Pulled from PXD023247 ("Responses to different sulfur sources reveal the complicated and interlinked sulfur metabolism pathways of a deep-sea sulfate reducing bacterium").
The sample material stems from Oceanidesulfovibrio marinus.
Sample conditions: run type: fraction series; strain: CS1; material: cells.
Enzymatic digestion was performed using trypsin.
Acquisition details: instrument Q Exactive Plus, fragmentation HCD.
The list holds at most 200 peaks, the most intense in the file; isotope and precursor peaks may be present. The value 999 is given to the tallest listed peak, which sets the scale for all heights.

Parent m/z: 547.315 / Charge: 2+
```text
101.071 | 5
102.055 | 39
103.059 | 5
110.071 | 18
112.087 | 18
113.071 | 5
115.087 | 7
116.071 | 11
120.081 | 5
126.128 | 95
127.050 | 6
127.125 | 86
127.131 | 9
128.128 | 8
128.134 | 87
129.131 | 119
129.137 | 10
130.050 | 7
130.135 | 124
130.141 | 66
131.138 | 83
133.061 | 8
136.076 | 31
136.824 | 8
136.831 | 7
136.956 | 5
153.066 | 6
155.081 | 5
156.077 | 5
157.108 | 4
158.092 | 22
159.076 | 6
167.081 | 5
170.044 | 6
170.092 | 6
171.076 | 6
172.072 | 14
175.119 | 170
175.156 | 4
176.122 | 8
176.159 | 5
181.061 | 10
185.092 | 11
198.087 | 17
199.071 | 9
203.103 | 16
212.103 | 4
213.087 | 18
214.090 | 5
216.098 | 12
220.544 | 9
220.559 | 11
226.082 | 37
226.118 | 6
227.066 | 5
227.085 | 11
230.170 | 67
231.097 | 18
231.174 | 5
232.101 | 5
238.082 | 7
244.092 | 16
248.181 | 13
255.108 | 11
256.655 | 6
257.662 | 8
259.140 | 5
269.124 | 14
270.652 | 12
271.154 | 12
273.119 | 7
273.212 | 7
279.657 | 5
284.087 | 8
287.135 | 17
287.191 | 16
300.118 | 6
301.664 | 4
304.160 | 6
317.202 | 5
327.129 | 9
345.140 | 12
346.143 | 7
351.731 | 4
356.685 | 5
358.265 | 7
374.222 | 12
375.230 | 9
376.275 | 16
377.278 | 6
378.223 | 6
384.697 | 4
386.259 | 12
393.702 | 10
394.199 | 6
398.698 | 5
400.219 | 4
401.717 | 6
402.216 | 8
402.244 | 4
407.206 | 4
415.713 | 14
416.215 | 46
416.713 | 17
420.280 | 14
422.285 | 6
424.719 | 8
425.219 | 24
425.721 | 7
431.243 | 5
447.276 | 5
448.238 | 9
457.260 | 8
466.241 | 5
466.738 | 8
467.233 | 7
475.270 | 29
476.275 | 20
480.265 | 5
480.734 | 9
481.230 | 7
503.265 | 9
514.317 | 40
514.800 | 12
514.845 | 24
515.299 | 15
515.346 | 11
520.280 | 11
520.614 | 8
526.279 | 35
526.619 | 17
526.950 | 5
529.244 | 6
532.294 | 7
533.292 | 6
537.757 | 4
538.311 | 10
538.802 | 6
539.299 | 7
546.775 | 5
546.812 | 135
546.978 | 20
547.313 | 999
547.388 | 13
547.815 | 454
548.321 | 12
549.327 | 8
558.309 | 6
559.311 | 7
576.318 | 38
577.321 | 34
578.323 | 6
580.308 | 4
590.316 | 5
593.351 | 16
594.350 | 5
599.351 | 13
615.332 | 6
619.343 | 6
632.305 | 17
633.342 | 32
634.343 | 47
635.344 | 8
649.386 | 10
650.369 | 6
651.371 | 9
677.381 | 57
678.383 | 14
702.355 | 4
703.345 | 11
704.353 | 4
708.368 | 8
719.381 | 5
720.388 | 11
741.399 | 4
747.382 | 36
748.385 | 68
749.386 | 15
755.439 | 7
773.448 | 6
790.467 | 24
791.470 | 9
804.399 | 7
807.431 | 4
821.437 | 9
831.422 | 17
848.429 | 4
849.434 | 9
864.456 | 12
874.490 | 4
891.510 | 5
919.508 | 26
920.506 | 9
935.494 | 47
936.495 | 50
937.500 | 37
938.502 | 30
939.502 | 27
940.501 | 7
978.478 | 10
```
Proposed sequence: [TMT6plex]-GVQYIER (0.95)
Calculated mass: 1092.6130 Da; Matched intensity: 59%
Fragment assignments: Q immonium (101.071) | E immonium (102.055) | E immonium iso1 (103.059) | R-NH3 immonium (112.087) | reporter ion (126.128) | reporter ion (127.125) | reporter ion (127.131) | reporter ion (128.128) | reporter ion (128.134) | reporter ion (129.131) | reporter ion (129.137) | reporter ion (130.135) | reporter ion (130.141) | reporter ion (131.138) | Y immonium (136.076) | y1-H2O (157.108) | y1-NH3 (158.092) | y1 (175.119) | y1 iso1 (176.122) | whole tag (230.170) | whole tag iso1 (231.174) | y2-NH3 (287.135) | b1 (287.191) | y2 (304.160) | a2 (358.265) | b2 (386.259) | y3-NH3 (400.219) | b3 (514.317) | precursor-H2O 2+ (538.311) | precursor-NH3 2+ (538.802) | precursor-NH3 2+ iso1 (539.299) | precursor 2+ (547.313) | precursor 2+ iso1 (547.815) | precursor 2+ iso2 (548.321) | y4 (580.308) | a4 (649.386) | b4 (677.381) | b4 iso1 (678.383) | y5 (708.368) | b5 (790.467) | b5 iso1 (791.470) | y6 (807.431) | a6 (891.510) | b6 (919.508) | b6 iso1 (920.506)